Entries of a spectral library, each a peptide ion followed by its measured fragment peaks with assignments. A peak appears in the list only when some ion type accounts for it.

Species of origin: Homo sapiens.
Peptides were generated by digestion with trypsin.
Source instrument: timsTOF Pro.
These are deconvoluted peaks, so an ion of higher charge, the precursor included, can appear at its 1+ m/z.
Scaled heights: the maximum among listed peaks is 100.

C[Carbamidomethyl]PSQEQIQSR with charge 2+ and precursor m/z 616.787
258.090 1 b2
345.125 4 b3
390.211 4 y3
455.168 1 b4-H2O
456.155 2 b4-NH3
585.198 2 b5-NH3
602.224 3 b5
631.355 12 y5
742.388 1 y6-H2O
760.394 13 y6
843.372 2 b7
870.432 3 y7-H2O
888.452 10 y7
958.458 1 y8-NH3
975.488 7 y8
1072.539 16 y9
1232.572 100 precursor
Assignment confidence: almost certain